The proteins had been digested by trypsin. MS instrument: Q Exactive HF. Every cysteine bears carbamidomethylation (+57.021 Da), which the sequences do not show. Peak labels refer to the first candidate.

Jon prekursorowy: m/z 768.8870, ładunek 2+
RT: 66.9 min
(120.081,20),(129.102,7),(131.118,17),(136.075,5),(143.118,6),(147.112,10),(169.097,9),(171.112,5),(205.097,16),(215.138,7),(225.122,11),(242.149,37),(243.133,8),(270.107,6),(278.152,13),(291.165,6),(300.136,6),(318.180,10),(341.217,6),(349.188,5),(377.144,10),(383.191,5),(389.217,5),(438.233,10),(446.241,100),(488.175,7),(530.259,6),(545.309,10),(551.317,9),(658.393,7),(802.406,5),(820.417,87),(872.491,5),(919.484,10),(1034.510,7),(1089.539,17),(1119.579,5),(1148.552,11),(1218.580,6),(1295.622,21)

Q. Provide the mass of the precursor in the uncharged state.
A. The m/z less the proton mass (1.00728), all multiplied by 2, is 1535.759 Da.

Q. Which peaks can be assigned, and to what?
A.
mz,ion
147.112,y1
291.165,y3
438.233,y4
551.317,y5
820.417,y8
919.484,y9
1034.510,y10
1148.552,y11
1295.622,y12
242.149,b2
389.217,b3
129.102,y1-H2O
802.406,y8-H2O
225.122,b2-NH3
270.107,internal-PGD
377.144,internal-FND
383.191,internal-PGDI
530.259,internal-PGDIF
120.081,F immonium

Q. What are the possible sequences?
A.
- IQFNDVPGDIFSGK - 99%

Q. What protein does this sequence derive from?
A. Glucose-6-phosphate 1-dehydrogenase (LOC116289479, A0A6P8HAY2, Actinia tenebrosa), residues 388 to 401.

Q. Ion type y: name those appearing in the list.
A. y1, y3, y4, y5, y8, y9, y10, y11 and y12.

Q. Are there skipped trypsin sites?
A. No missed sites.